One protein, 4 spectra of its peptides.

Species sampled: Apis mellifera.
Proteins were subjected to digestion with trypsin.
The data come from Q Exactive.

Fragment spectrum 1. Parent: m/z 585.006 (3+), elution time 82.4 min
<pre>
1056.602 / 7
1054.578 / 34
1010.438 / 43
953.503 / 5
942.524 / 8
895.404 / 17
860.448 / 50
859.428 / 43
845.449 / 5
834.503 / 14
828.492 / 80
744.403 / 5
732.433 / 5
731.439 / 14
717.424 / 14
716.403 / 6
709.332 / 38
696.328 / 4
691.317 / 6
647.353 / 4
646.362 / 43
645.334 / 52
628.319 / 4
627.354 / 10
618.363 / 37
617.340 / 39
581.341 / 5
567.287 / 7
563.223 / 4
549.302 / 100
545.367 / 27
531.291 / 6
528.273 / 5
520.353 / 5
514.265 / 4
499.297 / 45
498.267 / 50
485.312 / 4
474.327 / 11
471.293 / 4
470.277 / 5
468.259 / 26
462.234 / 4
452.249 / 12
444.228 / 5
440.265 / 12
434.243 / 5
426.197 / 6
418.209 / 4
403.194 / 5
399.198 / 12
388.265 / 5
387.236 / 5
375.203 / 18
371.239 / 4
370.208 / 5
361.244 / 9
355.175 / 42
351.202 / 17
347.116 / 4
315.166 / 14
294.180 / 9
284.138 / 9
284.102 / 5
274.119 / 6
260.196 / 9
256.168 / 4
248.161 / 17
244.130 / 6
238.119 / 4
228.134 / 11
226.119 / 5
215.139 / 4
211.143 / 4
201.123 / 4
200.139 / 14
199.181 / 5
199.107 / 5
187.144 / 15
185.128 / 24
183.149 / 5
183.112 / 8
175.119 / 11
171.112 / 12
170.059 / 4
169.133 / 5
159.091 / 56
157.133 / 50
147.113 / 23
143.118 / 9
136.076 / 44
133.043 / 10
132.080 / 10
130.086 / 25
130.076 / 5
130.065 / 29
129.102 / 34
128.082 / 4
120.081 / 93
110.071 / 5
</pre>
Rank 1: AIAQSGVAINPWAIITK, probability 99%
Fragment ions:
ion	m/z
y1-18	129.102
y1-17	130.086
y1	147.113
a2	157.133
imm. W	159.091
b2	185.128
int SGV-18	226.119
int GVA	228.134
int SGV	244.130
y2	248.161
b3	256.168
int SGVA	315.166
int PWA	355.175
y3	361.244
int PWAI	468.259
y4	474.327
b6	528.273
y5	545.367
int PWAII	581.341
b7	627.354
y6	731.439
y7	828.492
y8	942.524
Probably mixed in: RTIQFVDWC(+57.02)PTGFK/3 at m/z 585.63, with y2 294.180, y3 351.202, b3 371.239, y4 452.249, b4 499.297, y5 549.302, b5 646.362, y6 709.332, y8 1010.438

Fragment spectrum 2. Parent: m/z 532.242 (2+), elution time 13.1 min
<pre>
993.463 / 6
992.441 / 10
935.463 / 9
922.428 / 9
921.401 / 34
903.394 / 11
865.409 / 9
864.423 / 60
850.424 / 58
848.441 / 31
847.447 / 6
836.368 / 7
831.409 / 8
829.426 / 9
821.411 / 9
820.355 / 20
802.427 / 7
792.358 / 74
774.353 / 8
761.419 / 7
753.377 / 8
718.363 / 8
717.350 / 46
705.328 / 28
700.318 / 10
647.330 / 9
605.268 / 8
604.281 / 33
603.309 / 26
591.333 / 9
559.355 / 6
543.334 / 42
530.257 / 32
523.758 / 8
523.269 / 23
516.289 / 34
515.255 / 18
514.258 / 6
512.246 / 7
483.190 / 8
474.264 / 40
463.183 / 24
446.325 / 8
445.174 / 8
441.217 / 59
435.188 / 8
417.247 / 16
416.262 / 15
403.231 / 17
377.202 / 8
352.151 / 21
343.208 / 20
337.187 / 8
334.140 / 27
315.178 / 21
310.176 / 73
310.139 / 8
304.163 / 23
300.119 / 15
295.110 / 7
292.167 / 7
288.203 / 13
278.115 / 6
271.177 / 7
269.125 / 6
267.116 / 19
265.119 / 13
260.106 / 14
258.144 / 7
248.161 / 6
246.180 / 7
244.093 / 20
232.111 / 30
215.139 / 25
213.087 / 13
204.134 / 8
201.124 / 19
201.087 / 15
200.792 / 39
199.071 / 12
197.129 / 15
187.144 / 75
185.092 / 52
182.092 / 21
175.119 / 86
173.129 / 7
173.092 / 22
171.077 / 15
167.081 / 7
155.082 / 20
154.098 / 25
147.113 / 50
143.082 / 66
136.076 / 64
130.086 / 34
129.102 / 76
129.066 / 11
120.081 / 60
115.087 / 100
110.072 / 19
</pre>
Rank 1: AAESTYMYK, probability 99%
Fragment ions:
ion	m/z
a2	115.087
y1-18	129.102
y1-17	130.086
imm. Y	136.076
b2	143.082
y1	147.113
y2-18	292.167
y2	310.176
int STY-18	334.140
int STY	352.151
y3	441.217
int STYM	483.190
y4	604.281
y5	705.328
y6-18	774.353
y6	792.358
y7-18	903.394
y7	921.401
y8	992.441

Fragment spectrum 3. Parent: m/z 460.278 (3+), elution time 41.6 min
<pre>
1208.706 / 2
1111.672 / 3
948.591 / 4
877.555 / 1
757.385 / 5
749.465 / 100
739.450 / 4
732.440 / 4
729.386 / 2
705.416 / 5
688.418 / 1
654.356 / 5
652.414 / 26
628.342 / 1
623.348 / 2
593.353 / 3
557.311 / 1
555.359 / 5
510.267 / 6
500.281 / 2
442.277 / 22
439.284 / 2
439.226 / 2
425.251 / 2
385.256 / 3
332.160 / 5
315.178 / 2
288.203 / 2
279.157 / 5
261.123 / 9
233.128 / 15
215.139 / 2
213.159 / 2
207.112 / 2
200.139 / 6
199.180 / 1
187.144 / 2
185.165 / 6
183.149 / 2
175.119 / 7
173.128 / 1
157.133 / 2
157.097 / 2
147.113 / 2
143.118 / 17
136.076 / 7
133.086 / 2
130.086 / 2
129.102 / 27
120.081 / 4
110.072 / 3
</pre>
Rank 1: GIPYAKPPIGPLR, probability 99%
Fragment ions:
ion	m/z
imm. Y	136.076
a2	143.118
y1	175.119
int AK	200.139
int PY-28	233.128
int PY	261.123
y2	288.203
int PYA	332.160
y3	385.256
y4-17	425.251
y8^2+	439.284
y4	442.277
y5	555.359
int PYAKP	557.311
y6	652.414
int PYAKPP	654.356
y7-17	732.440
y7	749.465
y8	877.555
y9	948.591
y10	1111.672
y11	1208.706

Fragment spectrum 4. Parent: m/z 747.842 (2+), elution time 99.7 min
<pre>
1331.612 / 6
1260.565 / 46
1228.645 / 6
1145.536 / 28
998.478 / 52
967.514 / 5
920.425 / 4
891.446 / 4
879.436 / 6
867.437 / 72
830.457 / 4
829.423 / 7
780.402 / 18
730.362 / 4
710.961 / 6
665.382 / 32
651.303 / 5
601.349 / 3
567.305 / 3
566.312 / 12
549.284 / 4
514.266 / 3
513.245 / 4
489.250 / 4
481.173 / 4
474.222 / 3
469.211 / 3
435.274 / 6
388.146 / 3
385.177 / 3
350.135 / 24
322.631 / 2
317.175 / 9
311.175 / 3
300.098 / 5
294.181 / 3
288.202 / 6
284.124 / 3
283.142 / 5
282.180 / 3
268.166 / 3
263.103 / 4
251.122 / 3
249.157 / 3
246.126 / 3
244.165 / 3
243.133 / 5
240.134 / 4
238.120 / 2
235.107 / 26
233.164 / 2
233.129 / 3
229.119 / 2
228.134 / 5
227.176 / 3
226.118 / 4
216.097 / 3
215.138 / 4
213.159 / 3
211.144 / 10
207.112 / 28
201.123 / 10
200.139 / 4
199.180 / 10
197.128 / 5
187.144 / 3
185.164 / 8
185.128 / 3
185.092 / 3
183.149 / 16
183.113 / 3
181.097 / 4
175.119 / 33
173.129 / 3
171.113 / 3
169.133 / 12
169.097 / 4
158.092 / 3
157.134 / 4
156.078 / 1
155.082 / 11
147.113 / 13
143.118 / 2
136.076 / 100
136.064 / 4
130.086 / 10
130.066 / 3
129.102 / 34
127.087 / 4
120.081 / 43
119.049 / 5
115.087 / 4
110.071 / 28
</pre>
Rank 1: YADFMSDVMFLR, probability 99%
Fragment ions:
ion	m/z
imm. F	120.081
imm. Y	136.076
y1-17	158.092
y1	175.119
a2	207.112
b2	235.107
int DF	263.103
y2	288.202
b3	350.135
y3	435.274
int DFMS	481.173
y4-17	549.284
y4	566.312
y5	665.382
y6	780.402
y7	867.437
y8	998.478
y9	1145.536
y10	1260.565
y11	1331.612

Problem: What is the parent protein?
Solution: Carboxylic ester hydrolase (LOC409171, A0A7M7R6Z5).

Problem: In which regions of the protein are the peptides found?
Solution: GIPYAKPPIGPLR (33-45), AIAQSGVAINPWAIITK (211-227), YADFMSDVMFLR (384-395), AAESTYMYK (408-416).

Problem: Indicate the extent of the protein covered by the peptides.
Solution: Together they cover 51 out of 538 residues (9%).